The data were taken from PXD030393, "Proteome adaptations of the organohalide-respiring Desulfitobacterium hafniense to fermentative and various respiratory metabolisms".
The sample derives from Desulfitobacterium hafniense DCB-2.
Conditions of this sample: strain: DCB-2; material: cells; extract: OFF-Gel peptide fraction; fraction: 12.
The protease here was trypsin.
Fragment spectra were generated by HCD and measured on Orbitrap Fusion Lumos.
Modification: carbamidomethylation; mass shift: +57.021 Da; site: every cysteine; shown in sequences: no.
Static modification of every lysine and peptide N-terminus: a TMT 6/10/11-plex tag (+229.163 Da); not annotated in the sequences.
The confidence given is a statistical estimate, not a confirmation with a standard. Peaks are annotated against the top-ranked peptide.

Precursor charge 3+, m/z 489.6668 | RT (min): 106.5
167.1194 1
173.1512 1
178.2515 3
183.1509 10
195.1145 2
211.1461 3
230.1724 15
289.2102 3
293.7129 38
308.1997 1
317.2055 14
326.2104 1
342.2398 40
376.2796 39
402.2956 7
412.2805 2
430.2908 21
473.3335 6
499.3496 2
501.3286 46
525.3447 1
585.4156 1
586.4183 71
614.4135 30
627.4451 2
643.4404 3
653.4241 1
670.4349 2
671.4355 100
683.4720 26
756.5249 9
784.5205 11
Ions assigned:
m/z 376.2796: y1+
m/z 586.4183: y3+
m/z 293.7129: y3++
m/z 683.4720: y4+
m/z 342.2398: y4++
m/z 317.2055: b1+
m/z 430.2908: b2+
m/z 501.3286: b3+
m/z 614.4135: b4+
m/z 671.4355: b5+
m/z 784.5205: b6+
m/z 412.2805: b2-H2O+
m/z 653.4241: b5-H2O+
m/z 289.2102: a1+
m/z 402.2956: a2+
m/z 473.3335: a3+
m/z 643.4404: a5+
m/z 756.5249: a6+
m/z 167.1194: PP-CO internal
m/z 183.1509: IP-CO internal
m/z 195.1145: PP internal
m/z 211.1461: IP internal
m/z 308.1997: IPP internal
m/z 230.1724: intact tag
Sequence: SIALGIPPLK (60%) or SIALGLPPLK (40%)
Mass alone cannot separate the I and L versions.
Precursor neutral mass: 1465.979 Da